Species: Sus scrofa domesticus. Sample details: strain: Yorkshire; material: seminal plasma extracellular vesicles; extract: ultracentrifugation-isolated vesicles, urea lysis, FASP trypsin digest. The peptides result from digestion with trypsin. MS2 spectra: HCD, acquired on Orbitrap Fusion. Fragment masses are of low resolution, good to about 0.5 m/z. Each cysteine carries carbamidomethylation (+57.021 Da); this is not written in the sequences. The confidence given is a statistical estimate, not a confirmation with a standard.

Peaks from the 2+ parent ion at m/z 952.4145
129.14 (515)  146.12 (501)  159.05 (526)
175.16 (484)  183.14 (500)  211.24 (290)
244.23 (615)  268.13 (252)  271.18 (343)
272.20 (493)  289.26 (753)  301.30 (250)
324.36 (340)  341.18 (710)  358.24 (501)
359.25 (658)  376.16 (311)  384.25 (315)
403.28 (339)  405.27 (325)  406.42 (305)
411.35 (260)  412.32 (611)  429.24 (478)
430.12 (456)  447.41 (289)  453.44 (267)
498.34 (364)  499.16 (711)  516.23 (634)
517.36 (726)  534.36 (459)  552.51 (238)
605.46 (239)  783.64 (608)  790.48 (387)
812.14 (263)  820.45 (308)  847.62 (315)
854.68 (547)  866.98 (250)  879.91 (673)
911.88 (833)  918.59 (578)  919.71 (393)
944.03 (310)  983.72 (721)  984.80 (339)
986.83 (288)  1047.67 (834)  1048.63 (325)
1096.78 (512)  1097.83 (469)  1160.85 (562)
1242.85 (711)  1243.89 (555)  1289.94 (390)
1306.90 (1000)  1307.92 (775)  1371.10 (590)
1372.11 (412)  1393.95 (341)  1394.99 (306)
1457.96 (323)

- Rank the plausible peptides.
  QCSASPLLEACAFM(+15.99)M(+15.99)R
Confidence: high

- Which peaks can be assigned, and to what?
  175.16: y1
289.26: b2
358.24: b3-H2O
376.16: b3
447.41: b4
517.36: b5-NH3
534.36: b5
847.62: y6
918.59: y7
919.71: y7 13C
986.83: b9
1047.67: y8
1048.63: y8 13C
1160.85: y9
1371.10: y11
1372.11: y11 13C
1457.96: y12